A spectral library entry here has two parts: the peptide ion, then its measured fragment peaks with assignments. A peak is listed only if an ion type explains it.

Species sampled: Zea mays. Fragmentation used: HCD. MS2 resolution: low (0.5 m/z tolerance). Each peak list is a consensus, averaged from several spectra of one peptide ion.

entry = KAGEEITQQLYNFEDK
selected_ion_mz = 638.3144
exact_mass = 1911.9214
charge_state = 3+
815.32; 999 (y6+)
628.29; 774 (b6+)
120.11; 649 (imm F)
129.07; 599 (y1-H2O+ or b3++)
136.08; 575 (imm Y)
515.21; 543 (b5+)
652.30; 522 (y5+)
816.32; 509 (y6+ 13C)
262.09; 463 (y2+)
538.10; 440 (y4+)
928.37; 391 (y7+)
147.12; 371 (y1+)
373.11; 361 (y3-H2O+)
711.35; 308 (b7-H2O+)
857.42; 287 (b8+ or y14++)
386.08; 285 (b4+)
929.36; 270 (y7+ 13C)
985.42; 263 (b9+)
629.25; 259 (b6+ 13C)
391.08; 243 (y3+)
1039.39; 239 (y8-NH3+)
539.18; 203 (y4+ 13C)
487.23; 195 (a5+)
369.14; 177 (b4-NH3+)
Probability: 99%

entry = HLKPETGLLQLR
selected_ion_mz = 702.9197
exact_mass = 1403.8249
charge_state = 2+
1026.55; 999 (y9+)
251.07; 679 (b2+)
1027.55; 565 (y9+ 13C)
1154.63; 354 (y10+)
1155.64; 240 (y10+ 13C)
800.50; 107 (y7+)
175.15; 101 (y1+)
379.19; 71 (b3+)
1267.76; 66 (y11+)
361.15; 61 (b3-H2O+)
1268.75; 41 (y11+ 13C)
699.38; 40 (y6+)
929.47; 39 (y8+)
801.45; 37 (y7+ 13C)
1009.54; 33 (y9-NH3+)
380.15; 25 (b3+ 13C)
456.26; 22 (y8-H2O++)
930.50; 21 (y8+ 13C)
Probability: 99%

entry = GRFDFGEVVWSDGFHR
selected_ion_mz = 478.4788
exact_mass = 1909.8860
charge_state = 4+
809.47; 999 (b7+)
718.41; 963 (y6+)
159.11; 670 (imm W)
516.35; 627 (y4+)
476.27; 539 (b4+)
810.45; 448 (b7+ 13C)
904.50; 401 (y7+)
680.45; 384 (b6+)
781.44; 373 (a7+)
719.40; 350 (y6+ 13C)
631.37; 318 (y5+)
175.16; 293 (y1+)
452.90; 224 (y7++)
905.51; 212 (y7+ 13C)
908.55; 192 (b8+)
517.33; 171 (y4+ 13C)
623.49; 169 (b5+)
312.30; 150 (y2+)
632.33; 128 (y5+ 13C)
681.46; 128 (b6+ 13C)
359.82; 116 (y6++)
459.38; 104 (y3+)
909.53; 86 (b8+ 13C)
295.20; 84 (y2-NH3+)
662.46; 75 (b6-H2O+)
652.48; 70 (a6+)
214.28; 68 (b2+)
361.22; 66 (b3+)
499.34; 65 (y4-NH3+)
Probability: 99%

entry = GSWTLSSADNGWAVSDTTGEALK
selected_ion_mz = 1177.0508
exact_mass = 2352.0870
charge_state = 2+
921.55; 999 (y9+)
1091.65; 663 (y11+)
922.55; 506 (y9+ 13C)
719.55; 436 (y7+ or b7+)
159.10; 420 (imm W)
1020.63; 410 (y10+)
1092.61; 349 (y11+ 13C)
331.30; 312 (y3+ or b3+)
414.29; 308 (b4-H2O+)
527.34; 270 (b5-H2O+)
517.33; 259 (y5+ or a5+)
1448.91; 249 (y14+)
1021.60; 248 (y10+ 13C)
1564.94; 245 (y15+ 13C)
834.51; 243 (y8+)
1335.80; 226 (y13+ 13C)
1334.74; 225 (y13+)
1808.87; 219 (y18+)
1809.94; 219 (y18+ 13C)
1563.88; 207 (y15+)
1449.82; 198 (y14+ 13C)
313.19; 194 (b3-H2O+)
618.50; 194 (y6+)
1277.75; 190 (y12+)
1634.89; 188 (y16+ or b16+)
1722.91; 171 (y17+ 13C)
432.32; 155 (b4+)
1721.97; 153 (y17+)
260.22; 141 (y2+)
130.11; 141 (y1-NH3+)
614.37; 140 (b6-H2O+)
499.34; 128 (y5-H2O+)
147.14; 123 (y1+)
600.41; 121 (y6-H2O+)
1278.72; 120 (y12+ 13C)
415.33; 114 (b4-H2O+ 13C)
835.50; 105 (y8+ 13C)
1546.83; 105 (y15-NH3+)
Probability: 99%